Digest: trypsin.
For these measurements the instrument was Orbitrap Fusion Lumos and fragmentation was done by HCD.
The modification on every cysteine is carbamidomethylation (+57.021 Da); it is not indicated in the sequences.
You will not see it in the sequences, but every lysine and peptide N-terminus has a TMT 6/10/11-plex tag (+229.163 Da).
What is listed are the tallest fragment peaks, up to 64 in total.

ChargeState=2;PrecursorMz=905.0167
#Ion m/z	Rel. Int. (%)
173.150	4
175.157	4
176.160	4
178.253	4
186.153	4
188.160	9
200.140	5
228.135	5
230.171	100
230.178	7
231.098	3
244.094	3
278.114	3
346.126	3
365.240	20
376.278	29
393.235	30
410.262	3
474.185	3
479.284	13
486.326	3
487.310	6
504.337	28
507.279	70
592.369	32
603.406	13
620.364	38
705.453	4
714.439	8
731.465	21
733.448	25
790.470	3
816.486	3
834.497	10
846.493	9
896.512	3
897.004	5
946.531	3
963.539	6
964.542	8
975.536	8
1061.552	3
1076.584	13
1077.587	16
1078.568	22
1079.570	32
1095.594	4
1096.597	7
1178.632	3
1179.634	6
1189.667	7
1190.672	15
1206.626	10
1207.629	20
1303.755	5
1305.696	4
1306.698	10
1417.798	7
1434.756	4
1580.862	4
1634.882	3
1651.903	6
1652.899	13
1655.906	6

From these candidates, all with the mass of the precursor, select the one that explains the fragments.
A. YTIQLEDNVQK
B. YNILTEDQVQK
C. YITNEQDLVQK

B, peptide YNILTEDQVQK. b and y ion matches: 6 for A, 17 for B and 6 for C.

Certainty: 0.99
Peak assignments:
int NI-CO: 200.14
int NI: 228.14
intact tag: 230.17
int TE: 231.10
int DQ: 244.09
int TED: 346.13
a_1: 365.24
y_1: 376.28
b_1: 393.24
int TEDQ: 474.19
a_2: 479.28
y_2-H2O: 486.33
y_2-NH3: 487.31
y_2: 504.34
b_2: 507.28
a_3: 592.37
y_3: 603.41
b_3: 620.36
a_4: 705.45
y_4-NH3: 714.44
y_4: 731.47
b_4: 733.45
b_5-H2O: 816.49
b_5: 834.50
y_5: 846.49
b_6: 963.54
b_6 isotope: 964.54
y_6: 975.54
y_7: 1076.58
y_7 isotope: 1077.59
b_7: 1078.57
a_8: 1178.63
y_8: 1189.67
b_8: 1206.63
b_9: 1305.70